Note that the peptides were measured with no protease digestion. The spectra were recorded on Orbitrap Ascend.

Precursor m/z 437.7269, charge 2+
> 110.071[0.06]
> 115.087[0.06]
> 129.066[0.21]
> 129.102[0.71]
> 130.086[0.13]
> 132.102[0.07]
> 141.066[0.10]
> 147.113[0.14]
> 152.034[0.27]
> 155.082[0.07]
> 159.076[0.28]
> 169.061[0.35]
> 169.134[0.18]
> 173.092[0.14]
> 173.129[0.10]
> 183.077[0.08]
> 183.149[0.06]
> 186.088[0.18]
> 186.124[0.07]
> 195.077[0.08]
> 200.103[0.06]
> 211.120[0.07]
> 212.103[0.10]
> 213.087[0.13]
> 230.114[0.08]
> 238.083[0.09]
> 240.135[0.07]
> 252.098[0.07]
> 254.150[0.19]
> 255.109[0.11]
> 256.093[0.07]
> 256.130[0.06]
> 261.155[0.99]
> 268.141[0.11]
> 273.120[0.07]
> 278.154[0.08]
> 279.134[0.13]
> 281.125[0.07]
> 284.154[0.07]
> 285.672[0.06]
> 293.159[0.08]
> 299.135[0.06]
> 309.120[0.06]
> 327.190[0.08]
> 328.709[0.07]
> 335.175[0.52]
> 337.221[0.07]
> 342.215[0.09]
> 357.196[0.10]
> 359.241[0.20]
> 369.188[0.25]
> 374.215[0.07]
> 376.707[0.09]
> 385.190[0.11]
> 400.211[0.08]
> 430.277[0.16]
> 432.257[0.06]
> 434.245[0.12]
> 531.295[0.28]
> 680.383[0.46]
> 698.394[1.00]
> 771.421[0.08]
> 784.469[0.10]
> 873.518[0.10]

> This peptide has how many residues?
It has 9 residues.

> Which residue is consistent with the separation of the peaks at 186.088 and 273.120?
The peaks are 87.032 apart, matching serine (S) with residue mass 87.032.

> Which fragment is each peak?
129.102: y1-H2O; 130.086: y1-NH3; 147.113: y1; 169.061: b2-NH3; 186.088: b2; 254.150: int PVG; 255.109: b3-H2O; 256.093: b3-NH3; 256.130: int SAP; 273.120: b3; 278.154: y2; 293.159: y6-NH3²⁺; 335.175: y3; 385.190: int PVGM; 400.211: y8-H2O²⁺; 434.245: y4; 531.295: y5

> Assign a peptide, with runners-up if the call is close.
GQSAPVGMK
Confidence: 99%

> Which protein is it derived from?
Far upstream element-binding protein 3 (FUBP3, Q96I24), residues 7 to 15.

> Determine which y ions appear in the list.
y1, y2, y3, y4 and y5.

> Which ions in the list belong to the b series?
b2 and b3.